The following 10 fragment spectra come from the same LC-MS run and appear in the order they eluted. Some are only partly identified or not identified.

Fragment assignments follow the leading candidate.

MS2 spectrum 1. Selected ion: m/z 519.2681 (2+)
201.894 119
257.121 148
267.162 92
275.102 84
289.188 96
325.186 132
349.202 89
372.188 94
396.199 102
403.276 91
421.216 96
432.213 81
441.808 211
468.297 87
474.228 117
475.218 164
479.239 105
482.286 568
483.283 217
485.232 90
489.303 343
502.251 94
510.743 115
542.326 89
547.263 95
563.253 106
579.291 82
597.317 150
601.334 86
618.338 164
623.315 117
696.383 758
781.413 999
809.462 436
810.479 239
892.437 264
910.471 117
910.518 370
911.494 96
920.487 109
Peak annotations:
  289.188 y3+
  489.303 y5+
  618.338 y6+
  781.413 y7+
  257.121 b2+
  892.437 y8-NH3+
Possible peptides:
- [Carbamidomethyl]-AQYESLAAK [55%]
- [Carbamidomethyl]-AQYESIAAK [15%]

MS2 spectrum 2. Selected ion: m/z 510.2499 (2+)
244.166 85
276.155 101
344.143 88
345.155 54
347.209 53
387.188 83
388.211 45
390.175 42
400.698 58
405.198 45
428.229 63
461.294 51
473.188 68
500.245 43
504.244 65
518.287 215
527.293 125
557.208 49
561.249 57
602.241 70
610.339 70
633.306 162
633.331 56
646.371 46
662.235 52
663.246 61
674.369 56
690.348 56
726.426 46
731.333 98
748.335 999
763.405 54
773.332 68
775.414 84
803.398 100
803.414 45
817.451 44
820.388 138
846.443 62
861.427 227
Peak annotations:
  276.155 y2+
  405.198 y3+
  518.287 y4+
  633.306 y5+
  748.335 y6+
  861.427 y7+
  387.188 b3+
  244.166 a2+
  344.143 internal IDD
  473.188 internal DDLE
Possible peptides:
- [Carbamidomethyl]-TIDDLEEK [85%]
Calculated mass: 1018.4819 Da | Explained intensity: 52% | Protein match: Tropomyosin alpha-4 chain (TPM4, P67936) | Stretches of unproven order: E7-K8

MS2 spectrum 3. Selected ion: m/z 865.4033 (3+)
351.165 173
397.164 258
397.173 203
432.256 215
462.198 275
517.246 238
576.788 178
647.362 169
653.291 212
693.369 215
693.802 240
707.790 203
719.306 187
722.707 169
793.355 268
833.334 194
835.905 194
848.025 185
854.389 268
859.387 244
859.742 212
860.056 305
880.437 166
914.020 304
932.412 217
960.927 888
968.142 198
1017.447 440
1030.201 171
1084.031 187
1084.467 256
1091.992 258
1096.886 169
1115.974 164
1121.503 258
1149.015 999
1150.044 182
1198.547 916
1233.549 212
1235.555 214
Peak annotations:
  833.334 y6+
  932.412 y7+
  960.927 y16++
  1017.447 y17++
  1233.549 y21++
  1198.547 b11+
  397.173 b4-NH3+
  859.387 prec-H2O+++
Possible peptides:
- QAVDFLSNEGHIYSTVDDDH[Carbamidomethyl]FK [20%]
- QAVDFLSNEGHIYSTVD[Carbamidomethyl]DDHFK [5%]
- QAVDFLSNEGHIYSTVDD[Carbamidomethyl]DHFK [5%]
- QAVDFLSNEGHIYSTVDDD[Carbamidomethyl]HFK [5%]

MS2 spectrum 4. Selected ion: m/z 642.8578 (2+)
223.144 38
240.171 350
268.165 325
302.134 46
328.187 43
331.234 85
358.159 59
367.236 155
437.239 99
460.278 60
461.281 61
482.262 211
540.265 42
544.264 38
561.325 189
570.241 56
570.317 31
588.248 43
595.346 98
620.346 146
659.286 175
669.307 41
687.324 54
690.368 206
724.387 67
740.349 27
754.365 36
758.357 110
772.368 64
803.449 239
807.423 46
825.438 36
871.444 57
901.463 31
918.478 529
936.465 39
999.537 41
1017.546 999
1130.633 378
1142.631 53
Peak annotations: nothing assigned
Possible peptides: no reliable match

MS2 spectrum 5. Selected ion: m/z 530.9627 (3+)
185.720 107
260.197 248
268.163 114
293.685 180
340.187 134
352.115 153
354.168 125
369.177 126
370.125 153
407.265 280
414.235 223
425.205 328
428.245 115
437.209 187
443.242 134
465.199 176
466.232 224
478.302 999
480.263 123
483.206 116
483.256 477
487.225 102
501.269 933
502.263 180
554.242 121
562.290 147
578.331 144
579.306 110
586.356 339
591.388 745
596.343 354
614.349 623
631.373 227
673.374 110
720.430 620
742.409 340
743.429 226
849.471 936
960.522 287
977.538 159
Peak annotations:
  260.197 y2+
  407.265 y3+
  478.302 y4+
  591.388 y5+
  720.430 y6+
  849.471 y7+
  977.538 y8+
  414.235 b3+
  501.269 b4+
  614.349 b5+
  742.409 b6+
  480.263 y8-H2O++
  268.163 b2-NH3+
  483.256 b4-H2O+
  596.343 b5-H2O+
  586.356 a5+
Possible peptides:
- [Carbamidomethyl]-KVESLQEEIAFLK [75%]

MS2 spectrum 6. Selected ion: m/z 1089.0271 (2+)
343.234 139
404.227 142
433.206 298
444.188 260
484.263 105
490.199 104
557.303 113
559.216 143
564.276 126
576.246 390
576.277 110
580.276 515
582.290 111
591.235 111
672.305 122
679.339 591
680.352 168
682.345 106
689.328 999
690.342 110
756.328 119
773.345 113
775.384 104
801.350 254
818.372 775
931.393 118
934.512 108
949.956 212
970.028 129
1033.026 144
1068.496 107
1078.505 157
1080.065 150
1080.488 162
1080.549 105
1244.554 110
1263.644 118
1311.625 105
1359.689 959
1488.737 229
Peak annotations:
  433.206 y4+
  580.276 y5+
  679.339 y6+
  934.512 y9+
  1359.689 y13+
  680.352 y13++
  1488.737 y14+
  576.246 b5+
  689.328 b6+
  818.372 b7+
  444.188 b4-H2O+
  559.216 b5-NH3+
  672.305 b6-NH3+
  801.350 b7-NH3+
  582.290 internal PDNVGV
Possible peptides:
- [Carbamidomethyl]-GM[Oxidation]SLNLEPDNVGVVVFGNDK [35%]

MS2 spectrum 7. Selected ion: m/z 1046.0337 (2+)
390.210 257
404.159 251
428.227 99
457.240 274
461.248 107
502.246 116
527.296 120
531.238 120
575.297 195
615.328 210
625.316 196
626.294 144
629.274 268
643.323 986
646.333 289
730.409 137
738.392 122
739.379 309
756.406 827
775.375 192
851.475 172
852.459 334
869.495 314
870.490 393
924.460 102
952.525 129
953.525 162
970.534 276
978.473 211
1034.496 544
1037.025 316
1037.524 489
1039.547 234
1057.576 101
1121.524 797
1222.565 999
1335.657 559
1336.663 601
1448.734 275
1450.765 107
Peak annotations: nothing assigned
Possible peptides: not identified

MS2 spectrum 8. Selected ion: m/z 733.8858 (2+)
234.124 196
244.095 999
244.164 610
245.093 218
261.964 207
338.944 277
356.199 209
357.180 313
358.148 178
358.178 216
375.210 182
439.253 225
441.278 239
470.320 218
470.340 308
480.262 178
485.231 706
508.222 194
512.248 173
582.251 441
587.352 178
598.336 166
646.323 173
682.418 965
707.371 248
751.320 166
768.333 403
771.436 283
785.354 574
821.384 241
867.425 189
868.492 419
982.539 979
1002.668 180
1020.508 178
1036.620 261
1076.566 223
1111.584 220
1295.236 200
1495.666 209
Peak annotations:
  244.164 y2+
  470.340 y4+
  682.418 y6+
  868.492 y7+
  982.539 y8+
  244.095 b2+
  357.180 b3+
  485.231 b4+
  785.354 b6+
  582.251 b5-NH3+
  768.333 b6-NH3+
Possible peptides:
- [Carbamidomethyl]-GELQNWPDLLPK [60%]
- GE[Carbamidomethyl]LQNWPDLLPK [10%]

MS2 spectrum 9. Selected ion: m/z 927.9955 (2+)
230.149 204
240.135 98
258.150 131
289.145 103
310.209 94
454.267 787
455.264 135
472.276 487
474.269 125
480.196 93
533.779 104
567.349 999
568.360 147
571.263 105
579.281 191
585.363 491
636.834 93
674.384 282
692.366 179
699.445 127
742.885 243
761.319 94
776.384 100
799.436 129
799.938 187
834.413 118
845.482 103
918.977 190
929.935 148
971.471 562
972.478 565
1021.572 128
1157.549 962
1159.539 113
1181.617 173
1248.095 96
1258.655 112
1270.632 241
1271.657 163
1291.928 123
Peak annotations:
  474.269 y4+
  674.384 y6+
  834.413 y7+
  971.471 y8+
  1157.549 y9+
  579.281 y9++
  1270.632 y10+
  692.366 y11++
  742.885 y12++
  799.436 y13++
  258.150 b2+
  472.276 b4+
  585.363 b5+
  1021.572 b8+
  1181.617 b9+
  240.135 b2-H2O+
  454.267 b4-H2O+
  567.349 b5-H2O+
  230.149 a2+
  918.977 prec-H2O++
  799.938 y13++ isotope
  972.478 y8+ isotope
Possible peptides:
- [Carbamidomethyl]-SLLTLLWHC[Carbamidomethyl]SLDALR [75%]

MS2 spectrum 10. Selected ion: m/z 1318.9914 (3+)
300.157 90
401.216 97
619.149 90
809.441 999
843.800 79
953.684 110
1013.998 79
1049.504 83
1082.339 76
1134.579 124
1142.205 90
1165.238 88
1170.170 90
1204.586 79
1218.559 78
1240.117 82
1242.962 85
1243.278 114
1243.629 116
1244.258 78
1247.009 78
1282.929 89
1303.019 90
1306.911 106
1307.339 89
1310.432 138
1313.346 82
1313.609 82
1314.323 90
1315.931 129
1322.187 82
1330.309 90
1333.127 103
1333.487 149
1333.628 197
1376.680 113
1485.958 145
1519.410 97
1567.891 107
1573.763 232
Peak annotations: nothing assigned
Possible peptides: not identified

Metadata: The analysed material came from Homo sapiens. Protease used: trypsin.